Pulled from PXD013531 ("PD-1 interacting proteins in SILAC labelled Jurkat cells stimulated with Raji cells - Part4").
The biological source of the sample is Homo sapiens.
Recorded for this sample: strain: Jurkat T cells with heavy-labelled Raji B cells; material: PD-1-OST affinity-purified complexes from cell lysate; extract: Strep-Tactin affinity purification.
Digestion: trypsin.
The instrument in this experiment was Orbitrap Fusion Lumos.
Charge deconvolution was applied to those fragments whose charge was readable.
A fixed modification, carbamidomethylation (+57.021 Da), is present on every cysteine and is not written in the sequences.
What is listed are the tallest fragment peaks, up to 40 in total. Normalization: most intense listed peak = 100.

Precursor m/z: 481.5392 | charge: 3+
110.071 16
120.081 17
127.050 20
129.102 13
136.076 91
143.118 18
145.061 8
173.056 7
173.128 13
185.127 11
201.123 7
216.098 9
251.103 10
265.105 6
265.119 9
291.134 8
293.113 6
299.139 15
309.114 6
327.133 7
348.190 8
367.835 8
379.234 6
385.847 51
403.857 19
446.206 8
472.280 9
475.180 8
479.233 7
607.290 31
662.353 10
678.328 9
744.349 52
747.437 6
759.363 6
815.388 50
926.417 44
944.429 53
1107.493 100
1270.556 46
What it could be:
#1 GDYYEAHQMYR[Label:13C(6)15N(4)], probability 0.99
Mods: a heavy SILAC label on R11
Molecular formula: C57[13C]6H85N13[15N]4O20S
Precursor mass error: -0.2 ppm
Share of listed intensity explained: 68%
Backbone bonds with an ion: 9 of 10
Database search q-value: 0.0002
Protein: Golgi to ER traffic protein 4 homolog (GET4, Q7L5D6)
Organism: Homo sapiens
Neutral mass: 1441.596 Da
Stretches of unproven order: G1-D2
Identified fragments:
* 185.13 = y1
* 348.19 = y2
* 479.23 = y3
* 607.29 = y4
* 744.35 = y5
* 815.39 = y6
* 944.43 = y7
* 1107.49 = y8
* 1270.56 = y9
* 173.06 = b2
* 926.42 = y7-H2O
* 145.06 = a2
* 265.12 = internal YE-CO
* 293.11 = internal YE
* 299.14 = internal YY-CO
* 327.13 = internal YY
* 110.07 = imm(H)
* 136.08 = imm(Y)